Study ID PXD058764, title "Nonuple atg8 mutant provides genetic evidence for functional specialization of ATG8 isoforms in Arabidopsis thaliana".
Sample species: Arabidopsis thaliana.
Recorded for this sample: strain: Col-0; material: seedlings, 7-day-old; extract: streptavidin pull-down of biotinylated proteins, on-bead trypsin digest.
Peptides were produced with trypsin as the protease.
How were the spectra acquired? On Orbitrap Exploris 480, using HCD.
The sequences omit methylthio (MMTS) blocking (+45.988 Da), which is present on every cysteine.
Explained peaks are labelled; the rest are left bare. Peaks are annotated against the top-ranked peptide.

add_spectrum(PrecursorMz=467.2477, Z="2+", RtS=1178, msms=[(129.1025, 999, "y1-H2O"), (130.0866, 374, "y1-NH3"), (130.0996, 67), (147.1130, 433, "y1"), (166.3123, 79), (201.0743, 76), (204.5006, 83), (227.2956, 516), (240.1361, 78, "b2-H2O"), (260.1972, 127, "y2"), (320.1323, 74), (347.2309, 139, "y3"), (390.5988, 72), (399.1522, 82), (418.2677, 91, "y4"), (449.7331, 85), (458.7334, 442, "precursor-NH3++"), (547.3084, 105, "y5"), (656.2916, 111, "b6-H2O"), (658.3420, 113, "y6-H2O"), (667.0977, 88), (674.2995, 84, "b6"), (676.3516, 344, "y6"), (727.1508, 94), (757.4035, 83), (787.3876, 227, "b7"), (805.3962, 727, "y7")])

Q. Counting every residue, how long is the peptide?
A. 8 residues long.

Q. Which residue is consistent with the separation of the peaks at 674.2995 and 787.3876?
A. The gap is 113.0881, which matches leucine or isoleucine (L/I), residue mass 113.0841.

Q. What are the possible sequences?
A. KEEEASLK
Certainty: confident

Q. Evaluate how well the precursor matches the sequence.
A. Calculation gives m/z 467.2480, hence an error of -0.7 ppm.

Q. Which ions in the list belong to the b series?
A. b6 and b7.